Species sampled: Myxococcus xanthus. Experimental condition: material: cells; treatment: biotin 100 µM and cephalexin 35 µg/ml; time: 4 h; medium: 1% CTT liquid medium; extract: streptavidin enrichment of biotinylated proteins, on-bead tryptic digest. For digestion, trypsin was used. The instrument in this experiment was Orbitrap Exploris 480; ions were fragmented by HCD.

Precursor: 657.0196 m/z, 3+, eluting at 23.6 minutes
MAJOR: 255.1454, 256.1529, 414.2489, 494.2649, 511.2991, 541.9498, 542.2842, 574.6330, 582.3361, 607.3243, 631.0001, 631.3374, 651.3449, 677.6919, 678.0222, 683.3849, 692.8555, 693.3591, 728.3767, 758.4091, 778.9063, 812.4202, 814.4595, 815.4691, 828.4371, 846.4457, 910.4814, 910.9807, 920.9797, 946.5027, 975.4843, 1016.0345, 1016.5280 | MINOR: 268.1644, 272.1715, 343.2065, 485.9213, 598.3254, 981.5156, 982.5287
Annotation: y8 2+ = 494.2649, y13 2+ = 778.9063, y14 2+ +V = 828.4371, y16 2+ +GQ = 920.9797, b9 = 982.5287, prec-NH3 3+ = 651.3449
Leading candidate: KGQVVQLNDVLDEARER - very likely, 90%
Elemental formula: C82H141N27O29
Calculated monoisotopic mass: 1968.0389 Da
Precursor mass error: -1.0 ppm
Backbone bonds with an ion: 4 of 16
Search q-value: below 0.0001
Taxon: Myxococcus xanthus
Precursor neutral mass: 1968.037 Da
Order not shown by the fragments: G2-Q3, V5-D9, V10-R17
Probable second peptide in the scan: RGQGPETTIVHHAAPAPVAASVGVEYTAPAAPR [z=5] - y2 = 272.1715, y3 = 343.2065, y4 = 414.2489, y5 = 511.2991, y6 = 582.3361, y7 = 683.3849, y8 = 846.4457, y9 = 975.4843